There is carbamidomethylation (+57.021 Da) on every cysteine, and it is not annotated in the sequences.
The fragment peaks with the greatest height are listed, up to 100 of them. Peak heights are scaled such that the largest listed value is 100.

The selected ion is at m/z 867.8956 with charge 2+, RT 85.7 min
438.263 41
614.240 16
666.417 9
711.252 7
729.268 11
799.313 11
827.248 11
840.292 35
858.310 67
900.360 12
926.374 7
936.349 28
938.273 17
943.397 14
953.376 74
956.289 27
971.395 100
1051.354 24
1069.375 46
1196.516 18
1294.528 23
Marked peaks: 666.417 (y5+) | 956.289 (b7+) | 1069.375 (b8+) | 971.395 (b8-H3PO4+)
Suggested sequence: FFS[+79.9663]RNS[+79.9663]GLILHQR, 0.60; alternatively something else, 0.40
Measured neutral mass: 1733.777 Da

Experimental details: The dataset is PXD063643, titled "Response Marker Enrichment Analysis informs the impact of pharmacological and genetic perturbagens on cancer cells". The sample was obtained from Homo sapiens. Experimental condition: strain: MV4-11; material: acute myeloid leukaemia cell line cells; health: acute myeloid leukaemia; treatment: cytarabine; dose: 2 µM; time: 6 h; extract: phosphopeptide enrichment (TiO2). Proteolysis was carried out with trypsin. Spectrometer: Q Exactive.